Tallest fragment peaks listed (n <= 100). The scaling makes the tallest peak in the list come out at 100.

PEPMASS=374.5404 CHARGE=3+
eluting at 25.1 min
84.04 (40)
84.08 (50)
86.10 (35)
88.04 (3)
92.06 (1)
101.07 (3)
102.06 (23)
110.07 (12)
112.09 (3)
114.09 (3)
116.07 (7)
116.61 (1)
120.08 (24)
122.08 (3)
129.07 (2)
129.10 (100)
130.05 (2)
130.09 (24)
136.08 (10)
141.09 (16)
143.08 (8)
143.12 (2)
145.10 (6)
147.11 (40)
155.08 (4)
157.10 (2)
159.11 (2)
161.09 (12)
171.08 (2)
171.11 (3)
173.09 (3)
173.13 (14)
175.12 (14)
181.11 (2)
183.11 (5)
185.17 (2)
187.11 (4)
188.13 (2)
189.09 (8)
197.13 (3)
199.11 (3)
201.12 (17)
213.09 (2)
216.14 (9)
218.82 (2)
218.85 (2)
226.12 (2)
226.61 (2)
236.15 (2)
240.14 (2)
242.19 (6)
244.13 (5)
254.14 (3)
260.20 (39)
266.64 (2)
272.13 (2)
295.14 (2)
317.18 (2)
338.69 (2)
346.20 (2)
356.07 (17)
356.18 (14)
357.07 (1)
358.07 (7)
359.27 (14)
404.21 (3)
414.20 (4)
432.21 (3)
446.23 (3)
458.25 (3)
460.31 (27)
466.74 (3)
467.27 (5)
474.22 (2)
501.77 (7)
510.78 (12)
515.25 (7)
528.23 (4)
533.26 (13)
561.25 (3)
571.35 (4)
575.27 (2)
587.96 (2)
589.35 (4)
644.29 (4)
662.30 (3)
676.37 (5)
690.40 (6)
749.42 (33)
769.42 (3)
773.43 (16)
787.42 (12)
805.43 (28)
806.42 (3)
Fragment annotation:
147.11 y1 +K
260.20 y2 +L
359.27 y3 +V
460.31 y4 +T
589.35 y5 +E
690.40 y6 +T
805.43 y7 +D
467.27 y8++ +K
510.78 y9++ +S
189.09 b2 +TS
317.18 b3 +K
432.21 b4 +D
533.26 b5 +T
662.30 b6 +E
129.10 y1-H2O
130.09 y1-NH3
242.19 y2-H2O
571.35 y5-H2O
787.42 y7-H2O
501.77 y9-H2O++
171.08 b2-H2O
414.20 b4-H2O
515.25 b5-H2O
644.29 b6-H2O
161.09 a2
404.21 a4
84.04 imm. E-H2O
84.08 imm. K-NH3
86.10 imm. L/I
88.04 imm. D
102.06 imm. E
Peptide call: TSKDTETVLK
Probability: 99%
Competing matches: none close
Mass error: +1.6 ppm
Matched intensity: 61%
Protein: ADP-ribosylation factor GTPase-activating protein 3 (ARFGAP3, Q9NP61)
Order not fixed by the main ion series: none

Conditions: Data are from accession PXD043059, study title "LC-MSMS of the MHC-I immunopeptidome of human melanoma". Biological source: Homo sapiens. Conditions of this sample: extract: MHC class I immunoprecipitated peptides. No protease was used to prepare these peptides. MS instrument: orbitrap.